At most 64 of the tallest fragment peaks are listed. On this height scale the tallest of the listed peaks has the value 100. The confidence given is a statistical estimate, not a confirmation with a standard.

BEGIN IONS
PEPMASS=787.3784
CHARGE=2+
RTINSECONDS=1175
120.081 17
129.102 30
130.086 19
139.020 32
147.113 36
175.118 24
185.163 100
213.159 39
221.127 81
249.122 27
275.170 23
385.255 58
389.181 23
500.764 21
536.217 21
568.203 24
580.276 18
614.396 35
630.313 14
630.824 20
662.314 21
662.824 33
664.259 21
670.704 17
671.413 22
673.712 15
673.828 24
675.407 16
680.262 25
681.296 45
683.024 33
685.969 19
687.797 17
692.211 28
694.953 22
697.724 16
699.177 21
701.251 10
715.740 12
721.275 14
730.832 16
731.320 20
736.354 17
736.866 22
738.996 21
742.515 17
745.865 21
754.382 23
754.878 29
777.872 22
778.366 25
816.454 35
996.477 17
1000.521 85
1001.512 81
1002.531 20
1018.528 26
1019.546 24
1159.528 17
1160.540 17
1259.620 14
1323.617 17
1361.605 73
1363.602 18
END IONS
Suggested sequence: IVSDYSDRFSEGAK [0.80]
Neutral mass: 1572.742 Da
Assignments: {"120.081": "imm F", "129.102": "y1-H2O", "130.086": "y1-NH3", "147.113": "y1", "185.163": "a2", "213.159": "b2", "275.170": "y3", "580.276": "y10^2", "681.296": "y12^2", "730.832": "y13^2", "778.366": "prec-H2O^2", "996.477": "y9", "1159.528": "y10", "1160.540": "y10 13C", "1361.605": "y12"}

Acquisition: organism=Bacillus subtilis. Experimental condition: strain: NCIB3610. Digestion protease: trypsin. Mass spectrometer: Q Exactive.